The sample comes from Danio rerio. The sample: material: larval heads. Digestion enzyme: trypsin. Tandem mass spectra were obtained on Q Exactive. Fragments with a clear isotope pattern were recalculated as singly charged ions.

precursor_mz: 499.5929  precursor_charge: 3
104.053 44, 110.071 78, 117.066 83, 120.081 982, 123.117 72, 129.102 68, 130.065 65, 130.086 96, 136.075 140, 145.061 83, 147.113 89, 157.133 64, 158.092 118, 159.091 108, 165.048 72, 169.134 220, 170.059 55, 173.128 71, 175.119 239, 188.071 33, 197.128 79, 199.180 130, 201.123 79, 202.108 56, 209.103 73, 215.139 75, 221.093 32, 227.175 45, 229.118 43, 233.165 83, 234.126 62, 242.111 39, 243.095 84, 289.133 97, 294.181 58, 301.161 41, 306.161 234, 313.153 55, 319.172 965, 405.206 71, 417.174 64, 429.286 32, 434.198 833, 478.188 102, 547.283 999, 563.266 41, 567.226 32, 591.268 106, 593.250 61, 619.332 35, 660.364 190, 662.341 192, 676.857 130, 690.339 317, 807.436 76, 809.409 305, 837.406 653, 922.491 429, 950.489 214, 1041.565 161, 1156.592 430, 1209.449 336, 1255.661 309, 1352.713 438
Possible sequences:
1) SGPVDLVFIIDGSR + a sodium ion in place of a proton (+21.982 Da) (site open) (90%)
Organism: Danio rerio
Neutral mass: 1495.757 Da
Fragment assignments:
117.066,a2+
120.081,Imm-F
145.061,b2+
158.092,y1-NH3+
169.134,int(PV-CO)
175.119,y1+
197.128,int(PV)
199.180,int(II-CO)
201.123,int(ID-CO)
227.175,int(II)
229.118,int(ID)
242.111,b3+
301.161,y3-H2O+
319.172,y3+
417.174,y4-NH3+
434.198,y4+
478.188,b5+
547.283,y5+
591.268,b6+
619.332,y11-H2O++
660.364,y6+
662.341,a7+
676.857,y12++
690.339,b7+
807.436,y7+
809.409,a8+
837.406,b8+
922.491,a9+
950.489,b9+
1156.592,y10+
1255.661,y11+
1352.713,y12+